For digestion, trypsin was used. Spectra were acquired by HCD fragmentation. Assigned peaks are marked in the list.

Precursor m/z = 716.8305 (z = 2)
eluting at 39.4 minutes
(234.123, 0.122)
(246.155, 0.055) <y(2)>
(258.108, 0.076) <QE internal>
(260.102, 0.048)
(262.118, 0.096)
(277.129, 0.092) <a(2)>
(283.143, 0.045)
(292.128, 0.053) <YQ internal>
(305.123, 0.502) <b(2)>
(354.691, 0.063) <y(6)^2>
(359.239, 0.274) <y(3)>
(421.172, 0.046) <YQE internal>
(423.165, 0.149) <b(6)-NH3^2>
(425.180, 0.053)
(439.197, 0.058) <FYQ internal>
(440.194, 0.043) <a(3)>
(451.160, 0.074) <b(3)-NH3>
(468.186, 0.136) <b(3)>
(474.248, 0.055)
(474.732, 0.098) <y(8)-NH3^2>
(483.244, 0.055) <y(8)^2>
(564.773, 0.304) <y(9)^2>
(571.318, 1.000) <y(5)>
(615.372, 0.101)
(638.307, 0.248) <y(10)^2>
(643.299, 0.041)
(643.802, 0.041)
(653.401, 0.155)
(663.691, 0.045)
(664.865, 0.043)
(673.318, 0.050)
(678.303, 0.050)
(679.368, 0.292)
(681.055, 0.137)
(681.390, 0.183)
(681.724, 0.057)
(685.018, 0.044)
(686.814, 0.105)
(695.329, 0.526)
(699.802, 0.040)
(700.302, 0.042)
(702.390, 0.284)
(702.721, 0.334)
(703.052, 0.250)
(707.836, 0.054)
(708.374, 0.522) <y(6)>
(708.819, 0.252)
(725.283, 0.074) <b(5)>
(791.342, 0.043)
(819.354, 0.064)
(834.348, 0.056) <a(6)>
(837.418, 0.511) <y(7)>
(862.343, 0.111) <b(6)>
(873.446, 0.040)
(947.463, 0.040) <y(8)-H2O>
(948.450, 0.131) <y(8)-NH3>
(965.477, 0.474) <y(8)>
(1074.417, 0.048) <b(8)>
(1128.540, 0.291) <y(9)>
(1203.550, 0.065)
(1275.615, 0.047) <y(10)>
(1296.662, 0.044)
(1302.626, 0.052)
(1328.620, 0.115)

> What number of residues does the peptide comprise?
Number of residues: 11.

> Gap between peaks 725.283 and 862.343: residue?
Gap 137.060: histidine (H), residue mass 137.059.

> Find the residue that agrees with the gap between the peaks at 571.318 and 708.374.
Measured gap 137.056 versus residue mass 137.059: a match to histidine (H).

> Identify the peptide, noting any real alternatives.
[Carbamyl]-NFYQEHPDLAR (prob. 0.99)